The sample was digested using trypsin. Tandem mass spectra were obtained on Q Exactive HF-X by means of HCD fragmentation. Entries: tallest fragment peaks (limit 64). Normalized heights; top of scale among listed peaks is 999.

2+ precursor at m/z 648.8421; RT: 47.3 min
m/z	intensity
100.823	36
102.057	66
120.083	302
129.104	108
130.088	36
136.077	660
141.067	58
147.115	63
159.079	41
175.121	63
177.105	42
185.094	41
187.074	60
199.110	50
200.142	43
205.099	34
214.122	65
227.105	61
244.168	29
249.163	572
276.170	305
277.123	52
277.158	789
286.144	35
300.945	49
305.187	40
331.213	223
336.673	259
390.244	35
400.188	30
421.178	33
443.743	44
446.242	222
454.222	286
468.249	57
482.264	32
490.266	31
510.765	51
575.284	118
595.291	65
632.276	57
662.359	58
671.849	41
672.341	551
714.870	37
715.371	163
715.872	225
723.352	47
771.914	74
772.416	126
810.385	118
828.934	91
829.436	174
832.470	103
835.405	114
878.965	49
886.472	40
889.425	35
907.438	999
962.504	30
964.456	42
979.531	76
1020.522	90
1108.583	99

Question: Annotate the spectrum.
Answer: y1 at 175.121 | y2 at 276.170 | y5 at 595.291 | y6 at 723.352 | y7 at 810.385 | y8 at 907.438 | y8^2 at 454.222 | y9 at 1020.522 | y9^2 at 510.765 | b2 at 277.158 | b3 at 390.244 | y8-H2O at 889.425 | a2 at 249.163 | internal GF-CO at 177.105 | internal PS at 185.094 | internal GF at 205.099 | internal GFDT at 421.178 | internal PSQGFD at 632.276 | immonium F at 120.083 | immonium Y at 136.077

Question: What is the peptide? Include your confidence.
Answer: LYIPSQGFDTR
Conf.: confident, 99%
Likely co-fragmented peptide: ADVNISIRPFGSSEYGTK (3+), giving y1 at 147.115 | b2 at 187.074 | b3 at 286.144 | y3 at 305.187 | b4 at 400.188 | y4 at 468.249